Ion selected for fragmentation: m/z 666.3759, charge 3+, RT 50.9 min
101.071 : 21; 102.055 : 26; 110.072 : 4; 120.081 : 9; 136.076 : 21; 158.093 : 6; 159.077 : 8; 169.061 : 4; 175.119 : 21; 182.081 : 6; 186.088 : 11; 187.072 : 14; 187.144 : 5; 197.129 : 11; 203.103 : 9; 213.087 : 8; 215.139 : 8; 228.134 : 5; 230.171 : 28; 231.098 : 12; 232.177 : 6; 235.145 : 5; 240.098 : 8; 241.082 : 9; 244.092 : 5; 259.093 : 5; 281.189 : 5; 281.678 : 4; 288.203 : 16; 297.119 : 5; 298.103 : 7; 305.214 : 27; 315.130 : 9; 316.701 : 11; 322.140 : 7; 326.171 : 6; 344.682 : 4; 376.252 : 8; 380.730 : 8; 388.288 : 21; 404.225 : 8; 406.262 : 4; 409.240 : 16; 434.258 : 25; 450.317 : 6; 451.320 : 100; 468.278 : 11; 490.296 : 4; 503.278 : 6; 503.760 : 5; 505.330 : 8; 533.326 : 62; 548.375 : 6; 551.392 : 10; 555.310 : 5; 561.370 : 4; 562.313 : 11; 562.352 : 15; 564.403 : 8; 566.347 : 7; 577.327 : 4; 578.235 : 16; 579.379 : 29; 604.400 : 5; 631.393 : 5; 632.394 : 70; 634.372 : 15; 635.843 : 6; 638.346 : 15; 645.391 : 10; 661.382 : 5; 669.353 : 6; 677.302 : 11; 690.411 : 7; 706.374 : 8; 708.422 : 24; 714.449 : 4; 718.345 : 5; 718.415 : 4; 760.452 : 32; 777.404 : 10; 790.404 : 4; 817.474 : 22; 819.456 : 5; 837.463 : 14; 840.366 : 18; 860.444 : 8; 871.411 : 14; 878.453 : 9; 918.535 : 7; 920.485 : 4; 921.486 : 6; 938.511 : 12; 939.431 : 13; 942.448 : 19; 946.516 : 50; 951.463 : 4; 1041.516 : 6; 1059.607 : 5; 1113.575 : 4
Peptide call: (tmtpro)-EVVQGELTEEQK(tmtpro) - confident
Chemical formula: C74[13C]14H147N17[15N]4O30
Calculated monoisotopic mass: 1996.0974 Da
Intensity explained: 56%
Neutral mass: 1996.106 Da
Order not shown by the fragments: none
Interpreted peaks: 101.071 = imm Q | 102.055 = imm E | 158.093 = internal-QG-CO | 159.077 = internal-GE-CO | 169.061 = internal-GE-H2O | 186.088 = internal-QG | 187.072 = internal-GE | 187.144 = internal-LT-CO | 197.129 = internal-LT-H2O | 203.103 = internal-TE-CO | 213.087 = internal-TE-H2O | 215.139 = internal-LT | 228.134 = internal-VQ | 231.098 = internal-TE | 241.082 = internal-EE-H2O | 259.093 = internal-EE | 281.678 = y2-NH3 2+ | 297.119 = internal-QGE-H2O | 305.214 = cleaved tag | 315.130 = internal-QGE | 406.262 = a1 | 434.258 = b1 | 451.320 = y1 | 505.330 = a2 | 533.326 = b2 | 561.370 = y2-H2O | 562.352 = y2-NH3 | 579.379 = y2 | 604.400 = a3 | 632.394 = b3 | 690.411 = y3-H2O | 708.422 = y3 | 760.452 = b4 | 817.474 = b5 | 819.456 = y4-H2O | 837.463 = y4 | 921.486 = y5-NH3 | 938.511 = y5 | 946.516 = b6 | 1059.607 = b7

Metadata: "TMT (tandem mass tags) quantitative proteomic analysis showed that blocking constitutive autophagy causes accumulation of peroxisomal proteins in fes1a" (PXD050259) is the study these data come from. Organism of origin: Arabidopsis thaliana. The sample: material: seedlings; medium: MS solid medium. Cleaved with trypsin. Which instrument and fragmentation? Q Exactive HF and HCD.